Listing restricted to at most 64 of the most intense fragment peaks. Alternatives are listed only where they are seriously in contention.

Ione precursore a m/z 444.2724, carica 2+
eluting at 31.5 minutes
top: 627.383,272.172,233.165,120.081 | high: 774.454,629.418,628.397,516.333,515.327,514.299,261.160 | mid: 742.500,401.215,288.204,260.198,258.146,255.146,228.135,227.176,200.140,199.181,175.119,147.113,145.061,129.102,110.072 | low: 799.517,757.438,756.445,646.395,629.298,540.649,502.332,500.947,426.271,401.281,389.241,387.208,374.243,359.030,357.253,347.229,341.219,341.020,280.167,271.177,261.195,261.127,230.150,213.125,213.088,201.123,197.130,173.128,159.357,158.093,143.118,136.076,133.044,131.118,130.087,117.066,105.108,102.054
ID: IFILEPR, probability 99%
Mods: none; Monoisotopic mass: 886.5276 Da; Share of listed intensity explained: 62%; Cleavages seen: 6 of 6; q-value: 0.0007; Order not fixed by the main ion series: none
Peak identities: 627.38 = y5+ | 233.17 = a2+ | 120.08 = F immonium | 272.17 = y2+ | 514.30 = y4+ | 774.45 = y6+ | 261.16 = b2+ | 175.12 = y1+ | 199.18 = int(IL-CO) | 255.15 = y2-NH3+ | 401.22 = y3+ | 227.18 = int(IL) | 158.09 = y1-NH3+ | 374.24 = b3+ | 756.45 = y6-H2O+ | 102.05 = E immonium

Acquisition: The proteins had been digested by trypsin. Peptides were fragmented with HCD.